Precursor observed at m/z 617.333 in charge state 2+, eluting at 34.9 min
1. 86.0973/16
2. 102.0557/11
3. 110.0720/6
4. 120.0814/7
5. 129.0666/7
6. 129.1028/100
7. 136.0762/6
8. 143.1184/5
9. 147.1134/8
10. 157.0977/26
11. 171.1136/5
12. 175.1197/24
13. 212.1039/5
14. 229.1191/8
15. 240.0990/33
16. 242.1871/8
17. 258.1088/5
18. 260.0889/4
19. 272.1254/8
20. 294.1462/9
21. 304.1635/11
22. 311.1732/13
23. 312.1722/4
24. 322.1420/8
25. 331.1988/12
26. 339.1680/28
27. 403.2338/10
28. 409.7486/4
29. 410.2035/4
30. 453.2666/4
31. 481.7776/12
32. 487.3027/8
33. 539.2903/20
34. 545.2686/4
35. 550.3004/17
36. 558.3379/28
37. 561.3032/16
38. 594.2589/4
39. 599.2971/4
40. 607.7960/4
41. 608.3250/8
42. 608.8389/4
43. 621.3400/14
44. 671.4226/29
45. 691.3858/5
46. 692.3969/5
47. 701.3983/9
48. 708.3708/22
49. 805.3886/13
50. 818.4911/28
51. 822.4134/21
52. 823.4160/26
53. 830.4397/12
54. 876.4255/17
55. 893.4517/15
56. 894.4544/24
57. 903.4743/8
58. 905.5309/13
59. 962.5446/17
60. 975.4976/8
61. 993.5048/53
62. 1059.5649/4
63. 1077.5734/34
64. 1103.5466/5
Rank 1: GVDGSFLARPSK (99%)
Calculated monoisotopic mass: 1232.6513 Da
Share of listed intensity explained: 44%
Protein match: Tyrosine-protein phosphatase non-receptor type 11 (PTPN11, Q06124)
Position in protein: 24-35
Taxon: Homo sapiens
Fragment assignments:
86.0973 L/I immonium
120.0814 F immonium
129.1028 a2
147.1134 y1
157.0977 b2
260.0889 internal DGS
272.1254 b3
331.1988 y3
409.7486 y7++
453.2666 y8++
481.7776 y9++
487.3027 y4
539.2903 y10++
558.3379 y5
608.3250 parent-H2O++
671.4226 y6
818.4911 y7
903.4743 b9
905.5309 y8
962.5446 y9
1059.5649 y10-H2O
1077.5734 y10

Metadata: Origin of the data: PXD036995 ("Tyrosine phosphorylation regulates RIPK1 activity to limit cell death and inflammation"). The specimen is from Homo sapiens. Recorded for this sample: strain: HEK293T; material: cells; genotype: overexpression of Flag-tagged human RIPK1; treatment: anti-Flag pull-down of Flag-RIPK1; extract: anti-Flag immunoprecipitate, in-gel tryptic digest. For digestion, trypsin was used. Instrument: Orbitrap Fusion; fragmentation: HCD.